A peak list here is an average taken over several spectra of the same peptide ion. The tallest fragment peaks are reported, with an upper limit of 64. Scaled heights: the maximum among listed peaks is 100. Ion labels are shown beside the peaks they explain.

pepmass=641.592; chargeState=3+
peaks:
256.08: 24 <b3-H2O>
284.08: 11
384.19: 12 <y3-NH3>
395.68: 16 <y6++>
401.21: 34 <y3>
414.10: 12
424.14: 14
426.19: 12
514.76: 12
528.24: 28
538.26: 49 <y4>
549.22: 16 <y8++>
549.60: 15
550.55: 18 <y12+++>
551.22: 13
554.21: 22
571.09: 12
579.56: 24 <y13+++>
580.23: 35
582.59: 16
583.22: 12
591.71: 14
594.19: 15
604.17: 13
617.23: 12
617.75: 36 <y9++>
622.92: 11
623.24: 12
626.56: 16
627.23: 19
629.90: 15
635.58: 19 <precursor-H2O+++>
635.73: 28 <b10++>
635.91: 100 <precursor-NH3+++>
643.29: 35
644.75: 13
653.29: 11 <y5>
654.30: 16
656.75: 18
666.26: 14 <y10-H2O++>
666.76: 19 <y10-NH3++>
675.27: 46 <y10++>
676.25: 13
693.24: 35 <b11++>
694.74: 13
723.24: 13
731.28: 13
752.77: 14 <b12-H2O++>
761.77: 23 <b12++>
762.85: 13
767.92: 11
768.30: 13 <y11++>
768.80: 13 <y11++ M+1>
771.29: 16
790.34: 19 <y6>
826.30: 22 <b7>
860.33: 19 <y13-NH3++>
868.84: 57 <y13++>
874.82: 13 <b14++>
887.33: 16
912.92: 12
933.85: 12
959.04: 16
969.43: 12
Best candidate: GESNWDHFC(cam)HN(deam)HPER (99%)
Modified residues: carbamidomethylation on C9 and deamidation on N11
Calculated monoisotopic mass: 1921.7550 Da
Bond coverage: 11 of 14
Protein: 4-hydroxy-7-methoxy-3-oxo-3,4-dihydro-2H-1,4-benzoxazin-2-yl glucoside beta-D-glucosidase 1, chloroplastic (GLU1, P49235)
Species: Zea mays
Residues the ladder does not order: G1-E2, F8-C9, P13-E14

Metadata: The sample derives from Zea mays. Spectra were acquired by CID fragmentation.